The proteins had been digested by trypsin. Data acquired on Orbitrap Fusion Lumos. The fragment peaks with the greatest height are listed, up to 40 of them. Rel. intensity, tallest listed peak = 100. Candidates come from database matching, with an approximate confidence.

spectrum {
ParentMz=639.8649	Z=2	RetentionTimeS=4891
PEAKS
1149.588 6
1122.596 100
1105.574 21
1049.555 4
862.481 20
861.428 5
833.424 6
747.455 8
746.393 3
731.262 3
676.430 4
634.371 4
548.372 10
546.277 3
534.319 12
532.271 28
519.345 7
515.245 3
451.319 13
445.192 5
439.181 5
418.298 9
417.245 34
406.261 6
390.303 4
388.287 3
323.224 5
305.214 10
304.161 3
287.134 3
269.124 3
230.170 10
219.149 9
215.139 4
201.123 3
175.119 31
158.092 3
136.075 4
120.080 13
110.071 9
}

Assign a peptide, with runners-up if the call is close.
1. [+304.2071]-LTLDDIER (98%)

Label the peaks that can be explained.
{"y1-17": 158.092, "y1": 175.119, "y2-17": 287.134, "y2": 304.161, "cleaved tag": 305.214, "a1": 390.303, "y3": 417.245, "b1": 418.298, "int TLDD": 445.192, "y4-17": 515.245, "b2": 519.345, "y4": 532.271, "b4": 747.455, "y7": 861.428, "b5": 862.481}

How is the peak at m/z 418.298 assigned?
The ion observed at m/z 418.298 is b1. It represents the first residue (L), charge 1+.

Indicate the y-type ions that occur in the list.
y1, y2, y3, y4 and y7.